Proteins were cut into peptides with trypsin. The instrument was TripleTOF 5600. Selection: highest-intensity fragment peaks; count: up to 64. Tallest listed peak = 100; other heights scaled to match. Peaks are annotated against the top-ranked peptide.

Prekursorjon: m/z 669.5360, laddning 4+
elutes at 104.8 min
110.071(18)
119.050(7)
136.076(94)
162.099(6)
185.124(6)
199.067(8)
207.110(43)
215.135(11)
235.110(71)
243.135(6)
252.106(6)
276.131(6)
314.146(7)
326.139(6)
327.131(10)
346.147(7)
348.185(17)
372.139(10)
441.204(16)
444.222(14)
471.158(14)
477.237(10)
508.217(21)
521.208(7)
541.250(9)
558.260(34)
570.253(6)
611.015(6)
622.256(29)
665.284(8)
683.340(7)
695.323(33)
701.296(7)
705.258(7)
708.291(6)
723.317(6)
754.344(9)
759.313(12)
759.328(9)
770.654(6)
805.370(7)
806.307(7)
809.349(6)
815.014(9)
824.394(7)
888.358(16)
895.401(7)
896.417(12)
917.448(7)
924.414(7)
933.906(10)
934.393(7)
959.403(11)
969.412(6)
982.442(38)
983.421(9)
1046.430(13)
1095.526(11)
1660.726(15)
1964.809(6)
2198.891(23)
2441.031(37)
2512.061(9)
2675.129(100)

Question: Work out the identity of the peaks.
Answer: 508.217 [y4], 622.256 [y5 +N], 759.313 [y6 +H], 888.358 [y7 +E], 959.403 [y8 +A], 1046.430 [y9 +S], 1660.726 [y15], 1964.809 [y17 +HS[Phospho]], 701.296 [y18(3+) +H], 2198.891 [y19 +P], 2441.031 [y21 +LE], 611.015 [y21(4+)], 2512.061 [y22 +A], 235.110 [b2 +YA], 348.185 [b3 +L], 477.237 [b4 +E], 723.317 [b19(3+)], 444.222 [y4-CH4SO], 695.323 [y6-CH4SO], 895.401 [y8-CH4SO], 982.442 [y9-CH4SO], 1095.526 [y10-CH4SO], 933.906 [y17-H3PO4(2+)], 207.110 [a2], 665.284 [precursor-NH3(4+)], 2675.129 [precursor], 243.135 [int(LE)], 110.071 [imm. H], 136.076 [imm. Y]

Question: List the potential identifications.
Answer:
1) YALEPHHS[Phospho]PSTSELSAEHNGM[Oxidation]ER [0.85]
2) YALEPHHSPSTS[Phospho]ELSAEHNGM[Oxidation]ER [0.05]
3) YALEPHHSPS[Phospho]TSELSAEHNGM[Oxidation]ER [0.05]